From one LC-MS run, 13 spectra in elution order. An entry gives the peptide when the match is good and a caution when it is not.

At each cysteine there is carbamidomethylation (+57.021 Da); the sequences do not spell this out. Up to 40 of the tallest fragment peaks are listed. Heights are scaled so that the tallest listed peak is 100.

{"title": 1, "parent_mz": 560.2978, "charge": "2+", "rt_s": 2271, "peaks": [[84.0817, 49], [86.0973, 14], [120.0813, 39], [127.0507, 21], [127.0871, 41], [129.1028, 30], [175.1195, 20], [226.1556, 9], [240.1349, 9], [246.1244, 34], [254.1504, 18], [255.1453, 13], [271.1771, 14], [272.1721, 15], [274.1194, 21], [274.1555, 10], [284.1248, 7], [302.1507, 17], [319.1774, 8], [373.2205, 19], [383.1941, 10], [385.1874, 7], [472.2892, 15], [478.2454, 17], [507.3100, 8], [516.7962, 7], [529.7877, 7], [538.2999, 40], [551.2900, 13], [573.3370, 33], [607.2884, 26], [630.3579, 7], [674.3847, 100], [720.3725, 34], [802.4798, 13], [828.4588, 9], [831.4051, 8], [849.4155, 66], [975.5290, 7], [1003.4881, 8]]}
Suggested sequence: VK(carb)EIEMATR (0.90)
Monoisotopic mass: 1118.5754 Da
Precursor neutral mass: 1118.581 Da
Order not fixed by the main ion series: V1-K2, M6-T8
Fragment ions: y1 +R at 175.1195, y4 +MAT at 478.2454, y5 +E at 607.2884, y6 +I at 720.3725, y7 +E at 849.4155, b2 +VK(carb) at 271.1771, y7-H2O at 831.4051, y8-NH3 at 1003.4881, b2-NH3 at 254.1504, b3-NH3 at 383.1941, precursor-H2O++ at 551.2900, imm L/I at 86.0973

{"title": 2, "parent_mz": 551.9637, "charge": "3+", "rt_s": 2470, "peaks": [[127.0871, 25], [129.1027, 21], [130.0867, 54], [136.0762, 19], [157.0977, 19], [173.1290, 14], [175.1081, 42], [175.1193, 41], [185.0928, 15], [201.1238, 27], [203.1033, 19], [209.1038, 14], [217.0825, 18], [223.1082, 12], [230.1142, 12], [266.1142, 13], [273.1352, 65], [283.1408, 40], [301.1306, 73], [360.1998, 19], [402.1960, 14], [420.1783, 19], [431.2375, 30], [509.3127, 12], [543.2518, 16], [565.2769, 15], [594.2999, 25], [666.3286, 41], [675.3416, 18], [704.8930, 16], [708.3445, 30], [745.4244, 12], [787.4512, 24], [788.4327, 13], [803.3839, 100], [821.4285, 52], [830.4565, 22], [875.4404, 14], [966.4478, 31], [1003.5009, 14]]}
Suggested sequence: TTSLVAHNPACIK(carb)AK (0.35); else another sequence or form (0.65)
Precursor neutral mass: 1652.869 Da
Fragment ions: y7 at 830.4565, b2 +TT at 203.1033, y1-H2O at 129.1027, y1-NH3 at 130.0867, y2-NH3 at 201.1238, b2-H2O at 185.0928, a2 at 175.1081

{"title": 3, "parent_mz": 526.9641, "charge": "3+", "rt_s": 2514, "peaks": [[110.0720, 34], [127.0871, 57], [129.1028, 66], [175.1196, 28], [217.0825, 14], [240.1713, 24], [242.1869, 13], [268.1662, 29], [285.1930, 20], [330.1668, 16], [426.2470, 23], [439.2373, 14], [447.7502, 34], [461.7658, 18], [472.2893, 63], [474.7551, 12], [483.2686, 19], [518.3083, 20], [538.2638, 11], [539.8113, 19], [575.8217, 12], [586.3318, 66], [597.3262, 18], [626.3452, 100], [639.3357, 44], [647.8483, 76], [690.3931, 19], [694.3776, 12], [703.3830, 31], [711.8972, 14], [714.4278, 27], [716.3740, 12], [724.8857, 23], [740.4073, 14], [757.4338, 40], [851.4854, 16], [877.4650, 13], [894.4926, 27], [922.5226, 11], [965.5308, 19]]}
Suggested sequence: unknown
Precursor neutral mass: 1577.870 Da

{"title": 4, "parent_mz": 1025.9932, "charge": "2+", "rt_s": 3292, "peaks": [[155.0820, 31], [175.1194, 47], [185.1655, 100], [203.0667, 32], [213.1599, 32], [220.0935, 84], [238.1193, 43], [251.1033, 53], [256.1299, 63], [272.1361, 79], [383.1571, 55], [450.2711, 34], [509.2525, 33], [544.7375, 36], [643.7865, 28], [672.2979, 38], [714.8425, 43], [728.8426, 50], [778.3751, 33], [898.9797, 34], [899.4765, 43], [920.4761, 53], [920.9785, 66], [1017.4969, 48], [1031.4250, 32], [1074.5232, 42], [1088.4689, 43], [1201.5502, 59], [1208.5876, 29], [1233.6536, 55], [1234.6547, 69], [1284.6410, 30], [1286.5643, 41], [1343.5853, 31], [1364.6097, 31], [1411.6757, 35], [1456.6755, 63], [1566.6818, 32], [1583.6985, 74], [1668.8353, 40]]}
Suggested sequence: VIGPTPAYSTHSSAEGLYSN (0.90)
Monoisotopic mass: 2049.9643 Da
Precursor neutral mass: 2049.972 Da
Order not fixed by the main ion series: V1-I2, G3-T5, P6-G16, S19-N20
Fragment ions: y2 +SN at 220.0935, y3 +Y at 383.1571, y15 at 1583.6985, b2 +VI at 213.1599, b16++ at 778.3751, b17 +L at 1668.8353, y2-NH3 at 203.0667, y15-NH3 at 1566.6818, b5-H2O at 450.2711, a2 at 185.1655, int(GPT-H2O) at 238.1193, int(GPT) at 256.1299

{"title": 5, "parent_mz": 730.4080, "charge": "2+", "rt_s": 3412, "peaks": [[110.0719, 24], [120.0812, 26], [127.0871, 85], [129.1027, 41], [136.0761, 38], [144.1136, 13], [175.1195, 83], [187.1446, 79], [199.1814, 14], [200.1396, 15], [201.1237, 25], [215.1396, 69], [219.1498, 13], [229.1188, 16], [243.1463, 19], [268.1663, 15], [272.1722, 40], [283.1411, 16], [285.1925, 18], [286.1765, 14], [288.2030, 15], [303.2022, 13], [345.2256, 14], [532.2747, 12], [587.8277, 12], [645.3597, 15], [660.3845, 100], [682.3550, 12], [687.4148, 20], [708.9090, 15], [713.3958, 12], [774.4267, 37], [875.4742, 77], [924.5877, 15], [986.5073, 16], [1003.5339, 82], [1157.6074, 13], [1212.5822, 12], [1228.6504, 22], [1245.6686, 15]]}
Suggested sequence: TLAK(carb)QTNPAFGIR (0.90)
Monoisotopic mass: 1458.7943 Da
From protein: Large ribosomal subunit protein uL5 (rpl5, Q6LXE0)
Species: Methanococcus maripaludis
Precursor neutral mass: 1458.801 Da
Order not fixed by the main ion series: T1-L2, P8-F10
Fragment ions: y1 +R at 175.1195, y2 +I at 288.2030, y3 +G at 345.2256, y6 +PAF at 660.3845, y7 +N at 774.4267, y8 +T at 875.4742, y9 +Q at 1003.5339, y11 +AK(carb) at 1245.6686, b2 +TL at 215.1396, b3 +A at 286.1765, y9-NH3 at 986.5073, y10-NH3 at 1157.6074, y11-NH3 at 1228.6504, b3-H2O at 268.1663, a2 at 187.1446, int(AK(carb)) at 243.1463, int(NPA) at 283.1411, imm F at 120.0812

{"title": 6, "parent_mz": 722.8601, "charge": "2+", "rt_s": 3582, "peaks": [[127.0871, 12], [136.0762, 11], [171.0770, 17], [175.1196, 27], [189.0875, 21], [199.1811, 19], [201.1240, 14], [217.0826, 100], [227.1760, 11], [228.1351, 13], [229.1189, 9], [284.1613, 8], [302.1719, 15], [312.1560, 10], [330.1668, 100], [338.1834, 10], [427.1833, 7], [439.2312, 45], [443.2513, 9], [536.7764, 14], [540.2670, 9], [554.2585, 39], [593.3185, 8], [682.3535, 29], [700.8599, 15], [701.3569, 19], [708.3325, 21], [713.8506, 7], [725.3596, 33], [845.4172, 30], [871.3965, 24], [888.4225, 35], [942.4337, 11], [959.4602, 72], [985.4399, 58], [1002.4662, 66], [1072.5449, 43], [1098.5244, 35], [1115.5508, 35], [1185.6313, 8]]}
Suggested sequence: TDILNYK(carb)DTYR (0.90)
Monoisotopic mass: 1443.6994 Da
Precursor neutral mass: 1443.706 Da
Order not fixed by the main ion series: T1-D2
Fragment ions: y1 +R at 175.1196, y2 +Y at 338.1834, y3 +T at 439.2312, y4 +D at 554.2585, y5 +K(carb) at 725.3596, y6 +Y at 888.4225, y7 +N at 1002.4662, y8 +L at 1115.5508, b2 +TD at 217.0826, b3 +I at 330.1668, b4 +L at 443.2513, y5-NH3 at 708.3325, y6-NH3 at 871.3965, y7-NH3 at 985.4399, y8-NH3 at 1098.5244, b3-H2O at 312.1560, b5-NH3 at 540.2670, a2 at 189.0875, a3 at 302.1719, precursor-H2O++ at 713.8506, int(IL-CO) at 199.1811, int(DI-CO) at 201.1240, int(IL) at 227.1760, int(LN) at 228.1351, int(DI) at 229.1189, imm Y at 136.0762

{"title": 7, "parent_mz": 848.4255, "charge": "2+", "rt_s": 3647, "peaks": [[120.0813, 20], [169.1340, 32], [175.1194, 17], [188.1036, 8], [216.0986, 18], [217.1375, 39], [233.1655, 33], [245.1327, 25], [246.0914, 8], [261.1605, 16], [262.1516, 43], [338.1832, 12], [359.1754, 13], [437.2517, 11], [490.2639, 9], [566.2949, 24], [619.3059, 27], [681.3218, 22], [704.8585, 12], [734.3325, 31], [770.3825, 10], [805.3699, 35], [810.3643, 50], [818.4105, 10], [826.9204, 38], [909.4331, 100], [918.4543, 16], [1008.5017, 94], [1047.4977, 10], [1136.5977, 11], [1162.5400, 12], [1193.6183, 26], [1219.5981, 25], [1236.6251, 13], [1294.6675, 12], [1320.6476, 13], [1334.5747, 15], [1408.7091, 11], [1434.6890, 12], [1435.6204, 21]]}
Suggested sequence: unidentified
Precursor neutral mass: 1694.836 Da

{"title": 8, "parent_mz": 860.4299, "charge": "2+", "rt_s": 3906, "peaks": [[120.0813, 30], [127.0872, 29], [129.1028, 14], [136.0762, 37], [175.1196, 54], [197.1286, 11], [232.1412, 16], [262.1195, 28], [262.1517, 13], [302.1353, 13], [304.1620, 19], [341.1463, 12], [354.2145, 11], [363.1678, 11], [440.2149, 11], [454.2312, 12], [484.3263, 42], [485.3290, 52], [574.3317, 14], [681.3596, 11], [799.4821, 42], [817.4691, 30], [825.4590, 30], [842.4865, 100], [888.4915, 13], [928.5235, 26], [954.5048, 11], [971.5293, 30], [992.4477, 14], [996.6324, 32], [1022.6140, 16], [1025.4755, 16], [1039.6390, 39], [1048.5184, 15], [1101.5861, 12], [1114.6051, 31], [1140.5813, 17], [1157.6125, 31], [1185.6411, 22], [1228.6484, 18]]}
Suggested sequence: FNTEAWEPK(carb)TQIGR (0.85); else another sequence or form (0.15)
Monoisotopic mass: 1718.8376 Da
From protein: Small ribosomal subunit protein uS5 (rps5, Q6LXD3)
Species: Methanococcus maripaludis
Precursor neutral mass: 1718.845 Da
Order not fixed by the main ion series: F1-N2, P8-K9, T10-I12
Fragment ions: y1 +R at 175.1196, y2 +G at 232.1412, y5 +TQI at 574.3317, y7 +PK(carb) at 842.4865, y8 +E at 971.5293, y9 +W at 1157.6125, y10 +A at 1228.6484, b2 +FN at 262.1195, b3 +T at 363.1678, y7-NH3 at 825.4590, y8-NH3 at 954.5048, y9-NH3 at 1140.5813, int(TEA) at 302.1353, imm F at 120.0813

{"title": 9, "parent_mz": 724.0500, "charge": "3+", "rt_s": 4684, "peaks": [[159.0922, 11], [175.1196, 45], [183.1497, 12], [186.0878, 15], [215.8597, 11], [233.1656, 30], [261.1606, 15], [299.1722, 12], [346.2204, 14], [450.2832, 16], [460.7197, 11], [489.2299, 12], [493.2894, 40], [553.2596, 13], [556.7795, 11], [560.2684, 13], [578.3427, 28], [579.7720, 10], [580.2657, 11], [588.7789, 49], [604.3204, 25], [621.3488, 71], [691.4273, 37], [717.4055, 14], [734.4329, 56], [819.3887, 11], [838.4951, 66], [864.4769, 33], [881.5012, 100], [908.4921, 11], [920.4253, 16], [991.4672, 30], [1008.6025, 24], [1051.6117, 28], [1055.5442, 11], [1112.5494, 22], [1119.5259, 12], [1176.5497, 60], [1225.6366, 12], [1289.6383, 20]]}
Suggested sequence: AAFM(ox)RPETAQGIFIQFK(carb)R (0.90)
Monoisotopic mass: 2169.1153 Da
From protein: Glycine--tRNA ligase (glyS, Q6M0Q7)
Species: Methanococcus maripaludis
Precursor neutral mass: 2169.128 Da
Order not fixed by the main ion series: A1-E7
Fragment ions: y1 +R at 175.1196, y2 +K(carb) at 346.2204, y3 +F at 493.2894, y4 +Q at 621.3488, y5 +I at 734.4329, y6 +F at 881.5012, y8 +GI at 1051.6117, b7 at 819.3887, b8 +T at 920.4253, b8++ at 460.7197, b9 +A at 991.4672, b10 +Q at 1119.5259, b10++ at 560.2684, b11 +G at 1176.5497, b11++ at 588.7789, b12 +I at 1289.6383, y4-NH3 at 604.3204, y5-NH3 at 717.4055, y6-NH3 at 864.4769, b11-CH4SO at 1112.5494, b11-H2O++ at 579.7720, b11-NH3++ at 580.2657, b12-CH4SO at 1225.6366, int(QG) at 186.0878, int(IF-CO) at 233.1656, int(IF) at 261.1606, int(QGI) at 299.1722

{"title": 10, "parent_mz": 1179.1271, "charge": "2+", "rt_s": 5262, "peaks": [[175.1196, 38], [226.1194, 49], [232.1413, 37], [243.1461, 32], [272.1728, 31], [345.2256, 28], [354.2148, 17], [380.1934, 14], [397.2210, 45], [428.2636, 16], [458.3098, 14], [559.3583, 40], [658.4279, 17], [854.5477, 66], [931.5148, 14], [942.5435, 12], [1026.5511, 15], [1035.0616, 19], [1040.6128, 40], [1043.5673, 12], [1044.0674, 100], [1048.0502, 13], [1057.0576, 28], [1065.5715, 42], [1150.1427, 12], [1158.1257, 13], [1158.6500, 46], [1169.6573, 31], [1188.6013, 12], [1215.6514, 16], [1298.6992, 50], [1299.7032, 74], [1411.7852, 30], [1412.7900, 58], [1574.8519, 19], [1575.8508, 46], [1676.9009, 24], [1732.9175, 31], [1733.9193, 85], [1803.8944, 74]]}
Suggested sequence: DIPQK(carb)GTYIEEGEPVVTIIGR (0.80); else (carb)-DIPQKGTYIEEGEPVVTIIGR (0.05); else another sequence or form (0.15)
Too few site-determining ions to place the modification firmly.
Precursor neutral mass: 2356.240 Da
Fragment ions (top candidate): y1 +R at 175.1196, y2 +G at 232.1413, y3 +I at 345.2256, y4 +I at 458.3098, y5 +T at 559.3583, y6 +V at 658.4279, y8 +PV at 854.5477, y10 +GE at 1040.6128, y11 +E at 1169.6573, y12 +E at 1298.6992, y13 +I at 1411.7852, y14 +Y at 1574.8519, y16 +GT at 1732.9175, b10 at 1188.6013, int(PQK(carb)) at 397.2210, y12 iso1 at 1299.7032

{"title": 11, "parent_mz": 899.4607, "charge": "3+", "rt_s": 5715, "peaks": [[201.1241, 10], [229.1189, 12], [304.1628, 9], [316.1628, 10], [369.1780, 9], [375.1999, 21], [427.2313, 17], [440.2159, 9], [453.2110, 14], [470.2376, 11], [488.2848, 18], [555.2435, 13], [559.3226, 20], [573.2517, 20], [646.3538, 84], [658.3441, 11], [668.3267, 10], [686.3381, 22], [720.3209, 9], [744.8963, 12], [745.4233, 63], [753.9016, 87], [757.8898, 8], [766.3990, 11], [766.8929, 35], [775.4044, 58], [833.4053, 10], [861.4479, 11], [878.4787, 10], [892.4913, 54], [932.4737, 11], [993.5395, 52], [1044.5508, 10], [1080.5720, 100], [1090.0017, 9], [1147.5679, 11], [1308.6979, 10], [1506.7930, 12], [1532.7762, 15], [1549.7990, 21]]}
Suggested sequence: LDSAEGIFVSGAPGSGK(carb)STFVSALAER (0.90)
Monoisotopic mass: 2695.3453 Da
Precursor neutral mass: 2695.360 Da
Order not fixed by the main ion series: L1-D2, S3-G6, S10-A12, P13-S15, G16-K17, E26-R27
Fragment ions: y2 +ER at 304.1628, y3 +A at 375.1999, y4 +L at 488.2848, y5 +A at 559.3226, y6 +S at 646.3538, y7 +V at 745.4233, y8 +F at 892.4913, y9 +T at 993.5395, y10 +S at 1080.5720, y12 +GK(carb) at 1308.6979, y15 +PGS at 1549.7990, y15++ at 775.4044, b2 +LD at 229.1189, b6 at 573.2517, b7 +I at 686.3381, b8 +F at 833.4053, b9 +V at 932.4737, b12 +SGA at 1147.5679, y15-NH3 at 1532.7762, y15-H2O++ at 766.3990, y15-NH3++ at 766.8929, b4-H2O at 369.1780, b6-H2O at 555.2435, b7-H2O at 668.3267, a2 at 201.1241, a7 at 658.3441, int(SGK(carb)) at 316.1628, int(PGSGK(carb)) at 470.2376

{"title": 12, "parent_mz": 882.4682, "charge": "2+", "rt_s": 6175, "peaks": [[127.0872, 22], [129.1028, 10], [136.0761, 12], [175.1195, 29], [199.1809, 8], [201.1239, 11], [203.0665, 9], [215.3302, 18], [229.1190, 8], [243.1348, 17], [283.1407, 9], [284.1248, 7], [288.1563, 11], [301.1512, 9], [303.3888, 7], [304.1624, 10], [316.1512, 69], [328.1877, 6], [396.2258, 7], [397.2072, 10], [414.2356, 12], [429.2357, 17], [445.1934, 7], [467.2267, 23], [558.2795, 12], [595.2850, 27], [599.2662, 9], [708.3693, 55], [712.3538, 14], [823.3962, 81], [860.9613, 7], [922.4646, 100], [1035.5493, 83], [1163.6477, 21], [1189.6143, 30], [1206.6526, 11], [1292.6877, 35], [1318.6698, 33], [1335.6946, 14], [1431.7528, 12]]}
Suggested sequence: SDIIEK(carb)LVDIQYER (0.90)
Monoisotopic mass: 1762.9101 Da
From protein: UvrABC system protein B (uvrB, Q6LZA2)
Species: Methanococcus maripaludis
Precursor neutral mass: 1762.922 Da
Order not fixed by the main ion series: S1-D2
Fragment ions: y1 +R at 175.1195, y2 +E at 304.1624, y3 +Y at 467.2267, y4 +Q at 595.2850, y5 +I at 708.3693, y6 +D at 823.3962, y7 +V at 922.4646, y8 +L at 1035.5493, y9 +K(carb) at 1206.6526, y10 +E at 1335.6946, b2 +SD at 203.0665, b3 +I at 316.1512, b4 +I at 429.2357, b5 +E at 558.2795, y9-NH3 at 1189.6143, y10-NH3 at 1318.6698, y11-NH3 at 1431.7528, b6-NH3 at 712.3538, a3 at 288.1563, int(DI-CO) at 201.1239, int(DI) at 229.1190, int(IE) at 243.1348, int(EK(carb)-H2O) at 283.1407, int(EK(carb)) at 301.1512, int(LVD) at 328.1877, int(IEK(carb)-H2O) at 396.2258, int(IEK(carb)) at 414.2356, imm Y at 136.0761

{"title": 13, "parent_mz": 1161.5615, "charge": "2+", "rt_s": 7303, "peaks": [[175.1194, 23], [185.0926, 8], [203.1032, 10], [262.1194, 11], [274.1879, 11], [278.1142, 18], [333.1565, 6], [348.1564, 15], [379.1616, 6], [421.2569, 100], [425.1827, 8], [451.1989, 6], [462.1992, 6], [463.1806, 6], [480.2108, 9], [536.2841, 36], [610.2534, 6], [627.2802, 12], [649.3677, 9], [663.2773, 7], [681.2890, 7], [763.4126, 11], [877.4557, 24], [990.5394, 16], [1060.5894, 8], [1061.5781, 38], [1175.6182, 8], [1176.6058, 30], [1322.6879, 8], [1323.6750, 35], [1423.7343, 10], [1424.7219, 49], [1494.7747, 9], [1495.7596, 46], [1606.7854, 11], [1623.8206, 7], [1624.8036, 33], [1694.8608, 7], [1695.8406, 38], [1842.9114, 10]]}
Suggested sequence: TTYNFAEATFDALNNLN(deam)FVR (0.99)
Monoisotopic mass: 2321.0964 Da
From protein: Small ribosomal subunit protein uS5 (rps5, Q6LXD3)
Species: Methanococcus maripaludis
Precursor neutral mass: 2321.108 Da
Order not fixed by the main ion series: Y3-N4
Fragment ions: y1 +R at 175.1194, y2 +V at 274.1879, y3 +F at 421.2569, y4 +N(deam) at 536.2841, y5 +L at 649.3677, y6 +N at 763.4126, y7 +N at 877.4557, y8 +L at 990.5394, y9 +A at 1061.5781, y10 +D at 1176.6058, y11 +F at 1323.6750, y12 +T at 1424.7219, y13 +A at 1495.7596, y14 +E at 1624.8036, y15 +A at 1695.8406, y16 +F at 1842.9114, b2 +TT at 203.1032, b4 +YN at 480.2108, b5 +F at 627.2802, y14-H2O at 1606.7854, b2-H2O at 185.0926, b3-H2O at 348.1564, b4-H2O at 462.1992, b4-NH3 at 463.1806, b5-NH3 at 610.2534, b6-NH3 at 681.2890, int(NF) at 262.1194, int(YN) at 278.1142, int(NFA) at 333.1565, int(TYN) at 379.1616, int(YNF) at 425.1827

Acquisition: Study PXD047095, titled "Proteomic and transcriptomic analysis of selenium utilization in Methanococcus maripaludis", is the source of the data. The sample comes from Methanococcus maripaludis. Conditions of this sample: strain: JJ (DSM 2067); genome: CP026606; material: cells; medium: McSe medium. The proteins had been digested by trypsin. MS instrument: Q Exactive | fragmentation: HCD.